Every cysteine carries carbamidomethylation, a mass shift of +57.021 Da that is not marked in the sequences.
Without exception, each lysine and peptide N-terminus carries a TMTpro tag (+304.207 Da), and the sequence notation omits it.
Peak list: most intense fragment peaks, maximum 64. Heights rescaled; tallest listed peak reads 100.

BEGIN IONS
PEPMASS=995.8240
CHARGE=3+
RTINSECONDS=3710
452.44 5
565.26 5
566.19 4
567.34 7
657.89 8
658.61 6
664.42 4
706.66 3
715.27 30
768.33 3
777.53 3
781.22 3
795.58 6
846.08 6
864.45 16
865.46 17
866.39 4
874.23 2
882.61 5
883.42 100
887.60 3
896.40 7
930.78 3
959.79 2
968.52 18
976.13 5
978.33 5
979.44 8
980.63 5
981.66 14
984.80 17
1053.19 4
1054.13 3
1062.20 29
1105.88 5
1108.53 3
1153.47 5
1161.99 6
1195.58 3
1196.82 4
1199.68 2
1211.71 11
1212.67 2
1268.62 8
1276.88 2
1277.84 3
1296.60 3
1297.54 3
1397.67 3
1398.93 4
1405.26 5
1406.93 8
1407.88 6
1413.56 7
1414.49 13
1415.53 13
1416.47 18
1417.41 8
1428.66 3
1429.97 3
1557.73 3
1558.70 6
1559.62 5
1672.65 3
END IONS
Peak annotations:
  565.26 y4
  664.42 y5 +V
  777.53 y6 +L
  864.45 y7 +S
  979.44 y8 +D
  1108.53 y9 +E
  1195.58 y10 +S
  1397.67 y12 +TT
  1557.73 y13 +C
  1276.88 y22++
  1199.68 b8
  657.89 b9++ +N(deam)
  1428.66 b10 +N
  715.27 b10++
  980.63 y8 isotope
Suggested sequence: ERPTPSLNN(deam)NCTTSEDSLVLYNR
Confidence in the match: 65%
Other contenders: ERPTPSLNNN(deam)CTTSEDSLVLYNR, probability 15%; ERPTPSLN(deam)NNCTTSEDSLVLYNR, probability 15%
Same sequence; the site is what is uncertain.
From protein: Bifunctional glutamate/proline--tRNA ligase (EPRS1, P07814) | Protein positions: 734-756 | Organism: Homo sapiens | Observed mass: 2984.450 Da

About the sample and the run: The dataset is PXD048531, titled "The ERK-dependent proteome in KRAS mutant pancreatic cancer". Source species: Homo sapiens. Sample conditions: material: cultured cells; health: pancreatic ductal adenocarcinoma (KRAS mutant); extract: total peptides (global proteome); multiplexed conditions: SCH772984 1 uM vs vehicle (DMSO), 1 h and 24 h; fraction: 8. Enzyme used for proteolysis: trypsin. Precursors were fragmented using CID; instrument: Orbitrap Fusion Lumos. Low-resolution MS/MS; allow 0.5 m/z on fragment masses.